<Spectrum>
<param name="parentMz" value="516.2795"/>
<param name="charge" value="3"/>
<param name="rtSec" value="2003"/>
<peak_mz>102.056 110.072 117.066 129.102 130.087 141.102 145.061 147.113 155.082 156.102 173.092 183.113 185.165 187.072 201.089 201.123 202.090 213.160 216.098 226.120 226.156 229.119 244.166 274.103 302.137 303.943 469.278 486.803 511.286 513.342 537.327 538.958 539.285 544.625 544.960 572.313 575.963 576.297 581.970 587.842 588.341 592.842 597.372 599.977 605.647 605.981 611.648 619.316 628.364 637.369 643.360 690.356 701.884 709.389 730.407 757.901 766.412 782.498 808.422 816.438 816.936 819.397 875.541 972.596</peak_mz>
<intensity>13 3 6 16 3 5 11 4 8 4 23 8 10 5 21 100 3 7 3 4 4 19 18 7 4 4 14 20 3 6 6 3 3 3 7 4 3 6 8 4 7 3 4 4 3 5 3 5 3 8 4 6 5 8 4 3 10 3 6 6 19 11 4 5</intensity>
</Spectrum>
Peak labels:
  147.113 y1 +K
  513.342 y5
  875.541 y8 +PKH
  972.596 y9 +P
  486.803 y9^2+
  537.327 y10^2+ +T
  637.369 y12^2+ +AE
  701.884 y13^2+ +E
  730.407 y14^2+ +G
  145.061 b2 +SG
  274.103 b3 +E
  129.102 y1-H2O
  130.087 y1-NH3
  592.842 y11-H2O^2+
  628.364 y12-H2O^2+
  117.066 a2
  102.056 immonium E
  110.072 immonium H
Peptide: SGEAETPPKHPGVLK (confidence 0.99)
Chemical formula: C68H111N19O22
Calculated monoisotopic mass: 1545.8151 Da
Cleavages seen: 8 of 14
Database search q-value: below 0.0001
From protein: BAG family molecular chaperone regulator 3 (Bag3, Q9JLV1)
Residues: 415-429
Observed mass: 1545.817 Da
Order not shown by the fragments: A4-E5, P8-H10, P11-L14

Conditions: This sample is of Mus musculus origin. Experimental condition: genotype: wild type; health: healthy. Proteolysis: trypsin. How were the spectra acquired? On Q Exactive HF-X, using HCD.